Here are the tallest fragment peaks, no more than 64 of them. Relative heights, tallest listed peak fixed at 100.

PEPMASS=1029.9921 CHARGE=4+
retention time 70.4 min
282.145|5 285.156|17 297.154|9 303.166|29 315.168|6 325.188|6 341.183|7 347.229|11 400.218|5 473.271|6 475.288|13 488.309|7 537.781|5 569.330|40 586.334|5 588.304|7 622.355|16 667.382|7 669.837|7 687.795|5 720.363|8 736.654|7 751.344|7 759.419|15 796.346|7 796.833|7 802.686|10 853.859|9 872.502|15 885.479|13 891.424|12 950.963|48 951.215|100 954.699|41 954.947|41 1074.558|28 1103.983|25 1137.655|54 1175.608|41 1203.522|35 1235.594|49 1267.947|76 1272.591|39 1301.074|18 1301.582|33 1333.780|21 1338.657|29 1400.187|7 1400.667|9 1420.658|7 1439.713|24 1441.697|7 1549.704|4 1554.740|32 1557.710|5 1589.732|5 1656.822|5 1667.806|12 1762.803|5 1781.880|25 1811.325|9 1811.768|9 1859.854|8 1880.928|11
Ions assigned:
347.229	y3+
475.288	y4+
622.355	y5+
759.419	y6+
872.502	y7+
1074.558	y9+
537.781	y9++
1175.608	y10+
588.304	y10++
1338.657	y11+
669.837	y11++
1439.713	y12+
720.363	y12++
1554.740	y13+
1667.806	y14+
1781.880	y15+
891.424	y15++
1880.928	y16+
1420.658	y24++
303.166	b3+
400.218	b4+
285.156	b3-H2O+
282.145	internal SPP
315.168	internal AKD
Leading candidate: SKSPPPPEEEAKDEEEDQTLVNLDTYTSDLHFQISK
Confidence in the match: 90%
Other possibilities: n/a
Elemental formula: C178H274N44O68
Calculated mass: 4115.9335 Da
Precursor error: +1.4 ppm
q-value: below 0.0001
Measured neutral mass: 4115.939 Da
Residues whose order the peaks leave open: S1-S3, P5-K12, D13-L20, S28-D29, I34-K36

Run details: The sample was taken from Mus musculus. Experimental condition: material: nuclear extract; extract: GFP-trap immunoprecipitate. Digestion: trypsin. The peptide ions were fragmented by HCD; the mass spectrometer was Q Exactive HF-X.